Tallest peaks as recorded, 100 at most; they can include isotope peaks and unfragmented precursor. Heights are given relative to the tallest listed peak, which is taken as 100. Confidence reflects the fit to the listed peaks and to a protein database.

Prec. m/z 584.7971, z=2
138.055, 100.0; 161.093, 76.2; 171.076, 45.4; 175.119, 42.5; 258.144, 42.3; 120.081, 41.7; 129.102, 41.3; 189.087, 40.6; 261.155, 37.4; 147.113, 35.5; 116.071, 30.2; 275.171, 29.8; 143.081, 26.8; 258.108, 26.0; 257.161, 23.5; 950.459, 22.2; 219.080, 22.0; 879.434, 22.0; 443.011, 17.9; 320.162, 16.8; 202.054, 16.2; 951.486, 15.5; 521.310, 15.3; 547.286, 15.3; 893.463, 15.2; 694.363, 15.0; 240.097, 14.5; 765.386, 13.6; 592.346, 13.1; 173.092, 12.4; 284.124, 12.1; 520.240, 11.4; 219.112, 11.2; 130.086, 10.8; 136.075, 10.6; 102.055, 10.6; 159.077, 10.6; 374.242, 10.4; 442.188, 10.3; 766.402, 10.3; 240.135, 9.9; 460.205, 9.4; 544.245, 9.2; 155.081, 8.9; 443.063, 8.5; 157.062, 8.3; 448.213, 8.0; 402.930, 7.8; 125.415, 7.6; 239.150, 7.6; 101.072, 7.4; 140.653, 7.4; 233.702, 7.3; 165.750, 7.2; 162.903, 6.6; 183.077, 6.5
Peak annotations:
101.072 Q immonium
102.055 E immonium
120.081 F immonium
129.102 y1-H2O
130.086 y1-NH3
147.113 y1
161.093 a2
171.076 b2-H2O
189.087 b2
257.161 y2-H2O
258.108 b3-H2O
258.144 y2-NH3
275.171 y2
320.162 int TAF
374.242 y3
521.310 y4
592.346 y5
893.463 y8
Suggested sequence: TSSAETAFVQK
Certainty: very strong
Modified residues: none
Chemical formula: C50H81N13O19
Theoretical neutral mass: 1167.5772 Da
Precursor mass error: +2.1 ppm
Explained intensity: 45%
Cleavages seen: 7 of 10
Source protein: PpiC domain-containing protein (HMPREF9195_01846, A0AA87TEE2)
Neutral mass: 1167.580 Da
Residues the ladder does not order: T1-S2, A4-T6

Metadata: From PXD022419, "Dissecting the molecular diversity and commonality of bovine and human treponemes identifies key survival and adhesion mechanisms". Sample details: material: cell pellet. Digest: trypsin. Data acquired on Q Exactive.